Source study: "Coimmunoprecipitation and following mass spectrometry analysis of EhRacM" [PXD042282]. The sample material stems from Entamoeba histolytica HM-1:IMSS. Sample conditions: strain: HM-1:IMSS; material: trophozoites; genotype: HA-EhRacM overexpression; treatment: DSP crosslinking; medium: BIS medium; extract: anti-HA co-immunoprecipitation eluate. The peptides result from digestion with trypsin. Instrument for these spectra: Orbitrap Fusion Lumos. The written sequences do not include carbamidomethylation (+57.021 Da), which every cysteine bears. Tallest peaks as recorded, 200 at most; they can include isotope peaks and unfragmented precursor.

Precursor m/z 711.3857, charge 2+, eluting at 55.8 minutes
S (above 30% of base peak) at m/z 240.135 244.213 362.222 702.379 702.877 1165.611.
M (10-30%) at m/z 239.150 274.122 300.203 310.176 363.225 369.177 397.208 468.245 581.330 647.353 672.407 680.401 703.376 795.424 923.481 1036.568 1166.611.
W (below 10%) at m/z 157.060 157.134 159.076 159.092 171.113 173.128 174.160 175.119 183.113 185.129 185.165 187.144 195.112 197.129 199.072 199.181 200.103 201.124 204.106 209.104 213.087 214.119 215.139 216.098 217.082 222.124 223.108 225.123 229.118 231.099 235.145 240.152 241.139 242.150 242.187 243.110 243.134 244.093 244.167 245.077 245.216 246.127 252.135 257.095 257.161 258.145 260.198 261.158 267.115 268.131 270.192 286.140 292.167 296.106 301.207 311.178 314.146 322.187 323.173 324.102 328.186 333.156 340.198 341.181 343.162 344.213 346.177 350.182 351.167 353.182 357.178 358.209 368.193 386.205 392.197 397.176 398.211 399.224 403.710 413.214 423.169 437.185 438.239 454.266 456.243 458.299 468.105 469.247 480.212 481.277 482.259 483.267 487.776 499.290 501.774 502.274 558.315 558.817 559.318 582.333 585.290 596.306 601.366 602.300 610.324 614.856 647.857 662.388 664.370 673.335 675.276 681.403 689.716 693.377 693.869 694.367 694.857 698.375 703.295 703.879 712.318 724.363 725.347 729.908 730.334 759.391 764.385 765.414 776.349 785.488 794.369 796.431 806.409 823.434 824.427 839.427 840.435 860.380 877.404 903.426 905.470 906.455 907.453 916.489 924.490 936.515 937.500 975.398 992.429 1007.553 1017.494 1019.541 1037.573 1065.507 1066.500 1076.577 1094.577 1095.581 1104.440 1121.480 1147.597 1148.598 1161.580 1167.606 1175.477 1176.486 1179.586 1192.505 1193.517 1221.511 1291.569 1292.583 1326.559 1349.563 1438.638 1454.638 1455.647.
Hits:
  QKELQDVLASYK	very strong, 99%
Mods: none
Chemical formula: C63H104N16O21
Calculated monoisotopic mass: 1420.7562 Da
Matched intensity: 48%
Bonds covered: 10 of 11
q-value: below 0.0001
Source protein: Ras GTPase activating protein, putative (EHI_035800, C4LY07)
Residues: 653-664
Residues whose order the peaks leave open: Y11-K12
Assigned peaks: 310.176 [y2] | 397.208 [y3] | 468.245 [y4] | 581.330 [y5] | 680.401 [y6] | 795.424 [y7] | 923.481 [y8] | 1036.568 [y9] | 1165.611 [y10] | 647.353 [y11++] | 257.161 [b2] | 386.205 [b3] | 499.290 [b4] | 292.167 [y2-H2O] | 662.388 [y6-H2O] | 905.470 [y8-H2O] | 906.455 [y8-NH3] | 1019.541 [y9-NH3] | 1147.597 [y10-H2O] | 239.150 [b2-H2O] | 240.135 [b2-NH3] | 368.193 [b3-H2O] | 369.177 [b3-NH3] | 481.277 [b4-H2O] | 482.259 [b4-NH3] | 610.324 [b5-NH3] | 724.363 [b6-H2O] | 725.347 [b6-NH3] | 823.434 [b7-H2O] | 936.515 [b8-H2O] | 937.500 [b8-NH3] | 1007.553 [b9-H2O] | 1094.577 [b10-H2O] | 358.209 [a3] | 702.379 [p-H2O++] | 157.134 [int. LA-CO] | 159.076 [int. AS] | 185.129 [int. LA] | 215.139 [int. EL-CO] | 216.098 [int. QD-CO] | 225.123 [int. EL-H2O] | 242.150 [int. LQ] | 243.134 [int. EL] | 244.093 [int. QD] | 258.145 [int. KE] | 328.186 [int. DVL] | 343.162 [int. QDV] | 357.178 [int. LQD] | 399.224 [int. DVLA] | 456.243 [int. LQDV] | 240.152 [b2-H2O M+1] | 241.139 [b2-NH3 M+1] | 311.178 [y2 M+1] | 398.211 [y3 M+1] | 469.247 [y4 M+1] | 483.267 [b4-NH3 M+1] | 582.333 [y5 M+1] | 647.857 [y11++ M+1] | 681.403 [y6 M+1] | 702.877 [p-H2O++ M+1] | 703.376 [p-H2O++ M+2] | 703.879 [p-H2O++ M+3] | 796.431 [y7 M+1] | 907.453 [y8-NH3 M+1] | 924.490 [y8 M+1] | 1037.573 [y9 M+1] | 1095.581 [b10-H2O M+1] | 1148.598 [y10-H2O M+1] | 1166.611 [y10 M+1] | 1167.606 [y10 M+2]